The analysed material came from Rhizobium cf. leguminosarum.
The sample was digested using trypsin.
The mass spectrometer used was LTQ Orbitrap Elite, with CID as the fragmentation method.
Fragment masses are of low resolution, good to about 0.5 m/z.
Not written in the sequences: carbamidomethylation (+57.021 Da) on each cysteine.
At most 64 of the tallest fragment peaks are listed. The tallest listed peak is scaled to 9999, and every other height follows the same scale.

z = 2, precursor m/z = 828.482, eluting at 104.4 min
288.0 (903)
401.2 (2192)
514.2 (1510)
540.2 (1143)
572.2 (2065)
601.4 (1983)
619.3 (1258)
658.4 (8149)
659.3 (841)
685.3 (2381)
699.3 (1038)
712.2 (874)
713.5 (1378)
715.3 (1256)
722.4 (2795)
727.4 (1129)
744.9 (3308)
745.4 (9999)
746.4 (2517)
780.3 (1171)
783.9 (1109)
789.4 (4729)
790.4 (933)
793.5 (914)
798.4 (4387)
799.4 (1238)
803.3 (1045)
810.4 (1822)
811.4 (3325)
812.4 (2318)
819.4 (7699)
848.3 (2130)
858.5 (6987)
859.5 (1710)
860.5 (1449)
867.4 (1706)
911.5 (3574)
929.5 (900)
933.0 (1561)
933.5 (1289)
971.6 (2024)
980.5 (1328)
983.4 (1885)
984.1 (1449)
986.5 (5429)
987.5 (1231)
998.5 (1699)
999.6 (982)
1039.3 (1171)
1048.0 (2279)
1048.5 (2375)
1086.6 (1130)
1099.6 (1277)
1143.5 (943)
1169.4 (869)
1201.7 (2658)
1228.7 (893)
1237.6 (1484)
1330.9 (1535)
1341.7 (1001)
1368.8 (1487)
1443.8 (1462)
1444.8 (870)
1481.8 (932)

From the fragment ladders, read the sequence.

The precursor appears at m/z 828.482 with charge 2+; its neutral mass is 1654.949 Da.

y ions read from the C-terminal end; the starting point is water plus a proton (19.018):
y(n) 401.2: +382.2 = an unread stretch
y(n) 514.2: +113.0 = L/I
y(n) 601.4: +87.2 = S
y(n) 658.4: +57.0 = G
y(n) 745.4: +87.0 = S
y(n) 858.5: +113.1 = L/I
y(n) 971.6: +113.1 = L/I
y(n) 1086.6: +115.0 = D
y(n) 1201.7: +115.1 = D
y(n) 1443.8: +242.1 = a gap, perhaps E + L/I, or K/Q + N
Intact peptide (MH+) less the final y ion: 212.2 = a gap, perhaps D + P, or L/I + V

In the b series, reading runs from the N-terminus and begins at a proton (1.007):
b(n) 685.3: +684.3 = an unread stretch
b(n) 798.4: +113.1 = L/I
b(n) 911.5: +113.1 = L/I
b(n) 998.5: +87.0 = S
b(n) 1368.8: +370.3 = an unread stretch
b(n) 1481.8: +113.0 = L/I
Gap from the last b ion to MH+ - H2O: 156.1 = R

Across the two ladders, b 1368.8 to the complement of y 401.2: 113.0 = L/I

So far the sequence reads {212.2}{242.1}DDLLSGSLLLR, with masses in place of the unread parts. I and L are not distinguished.

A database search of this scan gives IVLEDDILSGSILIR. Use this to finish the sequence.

212.2 Da is IV, whose residues add up to 212.152.
242.1 Da is LE, whose residues add up to 242.127.
The whole peptide comes to 1654.951 Da, against 1654.949 measured.

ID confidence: secure
Identified fragments:
y3: 401.2
y4: 514.2
y5: 601.4
y6: 658.4
y6 M+1: 659.3
b6: 685.3
y13^2+: 722.4
y7-H2O: 727.4
y7: 745.4
y7 M+1: 746.4
b7-H2O: 780.3
b7: 798.4
b7 M+1: 799.4
precursor-H2O^2+: 819.4
y8: 858.5
y8 M+1: 859.5
b8: 911.5
y9: 971.6
b9-H2O: 980.5
b9: 998.5
b9 M+1: 999.6
y10: 1086.6
y11: 1201.7
b12-H2O: 1237.6
b13: 1368.8
y13: 1443.8
y13 M+1: 1444.8
b14: 1481.8